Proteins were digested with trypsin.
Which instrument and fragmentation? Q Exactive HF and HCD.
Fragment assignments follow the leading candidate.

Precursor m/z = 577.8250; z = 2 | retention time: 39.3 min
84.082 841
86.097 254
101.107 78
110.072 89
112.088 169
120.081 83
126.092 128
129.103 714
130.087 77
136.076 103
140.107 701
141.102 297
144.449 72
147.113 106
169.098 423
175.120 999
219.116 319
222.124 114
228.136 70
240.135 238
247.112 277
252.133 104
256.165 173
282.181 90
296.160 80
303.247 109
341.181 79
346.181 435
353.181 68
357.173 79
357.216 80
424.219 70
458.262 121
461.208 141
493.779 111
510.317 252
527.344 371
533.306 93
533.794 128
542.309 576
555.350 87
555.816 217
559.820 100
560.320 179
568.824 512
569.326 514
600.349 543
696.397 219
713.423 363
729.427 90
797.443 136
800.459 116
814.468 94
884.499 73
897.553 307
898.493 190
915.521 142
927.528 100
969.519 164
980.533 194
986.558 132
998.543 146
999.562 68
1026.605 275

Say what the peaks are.
imm. R-NH3	112.088
a2+	141.102
b2+	169.098
y1+	175.120
b3-H2O+	222.124
b3+	240.135
b4+	341.181
y5++	357.216
b5-H2O+	424.219
y7++	458.262
y8++	493.779
y4-NH3+	510.317
y4+	527.344
y9-H2O++	533.306
y9-NH3++	533.794
y9++	542.309
parent-H2O++	568.824
parent-H2O++ iso1	569.326
y5-NH3+	696.397
y5+	713.423
y6-NH3+	797.443
y6+	814.468
y7-NH3+	898.493
y7+	915.521
y8-NH3+	969.519
b9+	980.533
y8+	986.558

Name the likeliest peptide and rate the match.
- APATTWPVRR 99%

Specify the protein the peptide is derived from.
Armadillo repeat-containing X-linked protein 1 (ARMCX1, Q9P291), residues 180 to 189.

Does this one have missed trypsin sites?
Missed after R9; count 1.

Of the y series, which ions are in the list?
y1, y4, y5, y6, y7, y8 and y9.

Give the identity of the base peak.
Peak m/z 175.120 -> y1+: the last residue (R), charge 1+.